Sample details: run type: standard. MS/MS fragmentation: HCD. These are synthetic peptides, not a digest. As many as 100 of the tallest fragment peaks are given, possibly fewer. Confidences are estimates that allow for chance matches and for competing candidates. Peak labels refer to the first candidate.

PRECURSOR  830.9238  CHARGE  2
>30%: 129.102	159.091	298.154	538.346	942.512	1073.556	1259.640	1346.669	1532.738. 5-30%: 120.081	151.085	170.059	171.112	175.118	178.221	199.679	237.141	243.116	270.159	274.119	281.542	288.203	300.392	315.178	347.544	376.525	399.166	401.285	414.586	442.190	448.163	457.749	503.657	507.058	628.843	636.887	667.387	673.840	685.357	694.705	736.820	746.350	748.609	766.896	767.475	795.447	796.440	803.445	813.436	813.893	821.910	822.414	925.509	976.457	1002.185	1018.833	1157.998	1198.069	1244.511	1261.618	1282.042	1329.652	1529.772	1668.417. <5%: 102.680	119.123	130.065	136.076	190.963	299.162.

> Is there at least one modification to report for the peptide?
No modification to report.

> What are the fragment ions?
175.118 = y1 +R; 288.203 = y2 +L; 401.285 = y3 +L; 538.346 = y4 +H; 667.387 = y5 +E; 795.447 = y6 +Q; 942.512 = y7 +F; 1073.556 = y8 +M; 1259.640 = y9 +W; 1346.669 = y10 +S; 673.840 = y10^2; 1532.738 = y11 +W; 315.178 = b2 +KW; 1329.652 = y10-NH3; 298.154 = b2-NH3; 976.457 = b7-H2O; 821.910 = precursor-H2O^2; 822.414 = precursor-NH3^2; 274.119 = int WS; 120.081 = Imm-F; 159.091 = Imm-W

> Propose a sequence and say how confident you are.
KWSWMFQEHLLR - very high, 99%

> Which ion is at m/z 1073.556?
The signal at m/z 1073.556 is annotated y8: the last 8 residues (MFQEHLLR), charge 1+.